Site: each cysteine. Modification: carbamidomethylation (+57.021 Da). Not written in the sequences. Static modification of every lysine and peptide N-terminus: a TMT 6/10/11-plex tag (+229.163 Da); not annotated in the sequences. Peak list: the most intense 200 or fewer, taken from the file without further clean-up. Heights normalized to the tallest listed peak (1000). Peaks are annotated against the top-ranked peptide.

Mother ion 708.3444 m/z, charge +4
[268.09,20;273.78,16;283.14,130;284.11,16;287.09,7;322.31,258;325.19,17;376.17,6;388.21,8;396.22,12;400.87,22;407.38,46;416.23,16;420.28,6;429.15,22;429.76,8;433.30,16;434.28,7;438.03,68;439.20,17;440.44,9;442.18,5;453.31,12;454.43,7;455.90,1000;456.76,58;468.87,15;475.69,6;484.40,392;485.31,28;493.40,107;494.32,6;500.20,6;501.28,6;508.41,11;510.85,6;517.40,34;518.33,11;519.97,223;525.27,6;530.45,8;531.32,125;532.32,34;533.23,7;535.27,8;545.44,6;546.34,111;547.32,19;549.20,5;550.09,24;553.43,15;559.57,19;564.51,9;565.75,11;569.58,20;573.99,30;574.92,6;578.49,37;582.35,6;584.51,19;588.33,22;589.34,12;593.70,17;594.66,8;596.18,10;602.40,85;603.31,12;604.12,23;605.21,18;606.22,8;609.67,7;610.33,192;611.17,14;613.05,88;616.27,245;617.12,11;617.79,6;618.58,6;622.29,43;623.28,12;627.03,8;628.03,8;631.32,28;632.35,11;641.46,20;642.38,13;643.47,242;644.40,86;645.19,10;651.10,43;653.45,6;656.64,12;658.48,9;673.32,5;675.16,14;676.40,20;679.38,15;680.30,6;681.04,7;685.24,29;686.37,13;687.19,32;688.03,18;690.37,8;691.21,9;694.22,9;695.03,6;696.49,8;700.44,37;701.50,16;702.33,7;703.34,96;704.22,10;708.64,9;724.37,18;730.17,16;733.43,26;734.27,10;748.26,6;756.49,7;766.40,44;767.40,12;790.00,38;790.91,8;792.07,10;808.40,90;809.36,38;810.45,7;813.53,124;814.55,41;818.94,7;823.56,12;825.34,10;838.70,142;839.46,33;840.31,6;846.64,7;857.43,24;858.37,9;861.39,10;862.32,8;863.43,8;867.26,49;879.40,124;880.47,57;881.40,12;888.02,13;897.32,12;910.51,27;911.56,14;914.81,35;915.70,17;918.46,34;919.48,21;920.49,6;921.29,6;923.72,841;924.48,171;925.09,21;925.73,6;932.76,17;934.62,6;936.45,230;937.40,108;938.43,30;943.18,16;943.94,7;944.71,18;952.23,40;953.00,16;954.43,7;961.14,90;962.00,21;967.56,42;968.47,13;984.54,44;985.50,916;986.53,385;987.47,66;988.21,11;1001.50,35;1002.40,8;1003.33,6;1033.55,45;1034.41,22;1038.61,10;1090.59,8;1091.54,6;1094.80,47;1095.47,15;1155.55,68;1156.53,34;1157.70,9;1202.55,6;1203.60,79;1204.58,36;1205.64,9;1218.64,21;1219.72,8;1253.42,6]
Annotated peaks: 546.34 = y3 +P[Oxidation]GK; 643.47 = y4 +P; 322.31 = y4 2+; 700.44 = y5 +G; 813.53 = y6 +P[Oxidation]; 910.51 = y7 +P; 455.90 = y7 2+; 967.56 = y8 +G; 484.40 = y8 2+; 519.97 = y9 2+ +A; 613.05 = y11 2+ +GE; 733.43 = y14 2+ +GPS; 790.00 = y15 2+ +P[Oxidation]; 838.70 = y16 2+ +P; 923.72 = y18 2+ +P[Oxidation]G; 531.32 = b3 +GED; 588.33 = b4 +G; 703.34 = b5 +D; 857.43 = b7 +PG; 985.50 = b8 +Q; 493.40 = b8 2+; 1155.55 = b10 +P[Oxidation]G; 961.14 = b19 2+; 532.32 = b3 isotope; 547.32 = y3 isotope; 644.40 = y4 isotope; 701.50 = y5 isotope; 704.22 = b5 isotope; 814.55 = y6 isotope; 858.37 = b7 isotope; 911.56 = y7 isotope; 968.47 = y8 isotope; 986.53 = b8 isotope; 1156.53 = b10 isotope
Top hit: GEDGDPGQP[Oxidation]GPP[Oxidation]GPSGEAGPP[Oxidation]GPP[Oxidation]GK
Confidence: leaning

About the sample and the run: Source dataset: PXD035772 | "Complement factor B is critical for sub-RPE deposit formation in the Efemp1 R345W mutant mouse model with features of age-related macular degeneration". Species of origin: Mus musculus. Peptides were generated by digestion with trypsin. Fragmentation: CID; instrument: Orbitrap Fusion Lumos. Fragment masses are of low resolution, good to about 0.5 m/z.